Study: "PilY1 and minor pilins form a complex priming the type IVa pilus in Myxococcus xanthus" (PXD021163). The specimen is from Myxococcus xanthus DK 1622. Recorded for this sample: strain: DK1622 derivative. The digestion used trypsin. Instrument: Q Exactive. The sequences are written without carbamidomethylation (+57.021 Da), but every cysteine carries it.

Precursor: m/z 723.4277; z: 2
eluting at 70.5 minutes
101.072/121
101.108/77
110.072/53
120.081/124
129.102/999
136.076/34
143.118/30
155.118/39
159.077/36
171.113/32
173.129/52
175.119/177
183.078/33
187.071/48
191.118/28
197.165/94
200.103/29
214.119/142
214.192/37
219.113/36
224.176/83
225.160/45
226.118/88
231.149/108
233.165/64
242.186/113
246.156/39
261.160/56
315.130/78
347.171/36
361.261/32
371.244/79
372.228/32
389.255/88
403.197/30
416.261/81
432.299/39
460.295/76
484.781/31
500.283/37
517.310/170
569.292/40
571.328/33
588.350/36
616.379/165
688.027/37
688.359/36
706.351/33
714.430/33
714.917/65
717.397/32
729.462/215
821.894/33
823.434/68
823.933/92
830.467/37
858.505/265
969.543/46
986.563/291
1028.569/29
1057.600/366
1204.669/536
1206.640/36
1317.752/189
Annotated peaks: immonium Q 101.072, a(1) 101.108, immonium F 120.081, GL-CO internal 143.118, TG internal 159.077, GL internal 171.113, y(1) 175.119, FA-CO internal 191.118, AQ internal 200.103, a(2) 214.192, FA internal 219.113, b(2)-H2O 224.176, b(2)-NH3 225.160, LF-CO internal 233.165, b(2) 242.186, y(2) 246.156, LF internal 261.160, FAQ internal 347.171, a(3) 361.261, b(3)-H2O 371.244, b(3)-NH3 372.228, b(3) 389.255, y(4) 416.261, a(4) 432.299, b(4) 460.295, y(9)-H2O^2 484.781, y(5)-NH3 500.283, y(5) 517.310, b(5)-NH3 571.328, b(5) 588.350, y(6) 616.379, prec-NH3^2 714.917, b(6) 717.397, y(7) 729.462, y(8) 858.505, y(9)-NH3 969.543, y(9) 986.563, y(10) 1057.600, y(11) 1204.669, y(12) 1317.752
Sequence: KLFAQELVTGLAR [almost certain, 99%]
Modified residues: none; Matched intensity: 64%; Backbone bonds with an ion: 11 of 12; Source protein: Carboxyl transferase domain protein (MXAN_3759, Q1D5Y2); Residues: 299-311; Precursor neutral mass: 1444.841 Da